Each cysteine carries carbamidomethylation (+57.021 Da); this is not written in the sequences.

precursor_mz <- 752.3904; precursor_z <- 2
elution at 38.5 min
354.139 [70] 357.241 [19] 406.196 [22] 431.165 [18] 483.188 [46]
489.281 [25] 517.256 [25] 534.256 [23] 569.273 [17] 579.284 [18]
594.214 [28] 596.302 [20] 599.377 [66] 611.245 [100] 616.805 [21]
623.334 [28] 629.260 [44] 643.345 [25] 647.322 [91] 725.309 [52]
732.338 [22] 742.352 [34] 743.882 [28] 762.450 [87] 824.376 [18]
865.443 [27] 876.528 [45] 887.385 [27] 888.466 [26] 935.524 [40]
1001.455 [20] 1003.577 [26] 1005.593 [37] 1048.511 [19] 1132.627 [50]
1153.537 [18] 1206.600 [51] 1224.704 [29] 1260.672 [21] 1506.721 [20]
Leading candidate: ENQEQLYLEIPK (confident)
Molecular formula: C67H106N16O23; Calculated mass: 1502.7617 Da; Cleavages seen: 6 of 11; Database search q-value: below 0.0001
Interpreted peaks:
y_5+ 599.38
y_6+ +Y 762.45
y_8+ +QL 1003.58
y_9+ +E 1132.63
y_10+ +Q 1260.67
b_5+ 629.26
b_3-H2O+ 354.14
b_4-H2O+ 483.19
b_5-H2O+ 611.25
b_6-NH3+ 725.31
b_7-H2O+ 887.39
b_8-NH3+ 1001.46
parent-NH3++ 743.88
internal YLE 406.20
internal EQLY 534.26

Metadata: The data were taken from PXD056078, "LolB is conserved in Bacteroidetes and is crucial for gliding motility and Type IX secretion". The sample under study is from Flavobacterium johnsoniae. Enzyme used for proteolysis: trypsin. The instrument in this experiment was timsTOF Pro.